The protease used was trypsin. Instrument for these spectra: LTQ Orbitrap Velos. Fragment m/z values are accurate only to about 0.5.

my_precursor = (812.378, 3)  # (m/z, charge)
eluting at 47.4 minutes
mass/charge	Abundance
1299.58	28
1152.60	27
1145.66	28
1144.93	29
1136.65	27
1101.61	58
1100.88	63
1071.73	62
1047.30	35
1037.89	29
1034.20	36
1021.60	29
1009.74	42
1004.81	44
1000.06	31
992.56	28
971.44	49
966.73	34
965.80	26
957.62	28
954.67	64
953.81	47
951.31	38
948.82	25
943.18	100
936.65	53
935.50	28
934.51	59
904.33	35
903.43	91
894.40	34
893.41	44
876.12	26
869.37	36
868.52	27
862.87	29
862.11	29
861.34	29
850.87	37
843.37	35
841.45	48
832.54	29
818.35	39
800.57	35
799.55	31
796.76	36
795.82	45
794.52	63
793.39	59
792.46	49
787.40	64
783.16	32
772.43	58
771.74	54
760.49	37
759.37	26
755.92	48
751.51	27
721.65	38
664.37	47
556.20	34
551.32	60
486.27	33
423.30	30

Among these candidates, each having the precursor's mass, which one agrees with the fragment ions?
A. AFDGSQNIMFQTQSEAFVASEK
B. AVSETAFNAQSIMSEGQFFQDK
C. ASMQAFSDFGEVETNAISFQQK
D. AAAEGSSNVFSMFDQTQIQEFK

AAAEGSSNVFSMFDQTQIQEFK, choice D. The b and y ion matches total 1 for A, 2 for B, 3 for C and 13 for D.

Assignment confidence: 99%
Peak assignments: b18^2+ at 943.18, b9 at 787.40, b20^2+ at 1071.73, y4 at 551.32, b10 at 934.51, b15^2+ at 771.74, y6 at 792.46, y5 at 664.37, y7 at 893.41, y18^2+ at 1047.30, y3 at 423.30, y8 at 1021.60, b21^2+ at 1144.93, b13 at 1299.58, b10 isotope at 935.50, y12^2+ at 751.51, y9 at 1136.65, b12 at 1152.60, a9 at 759.37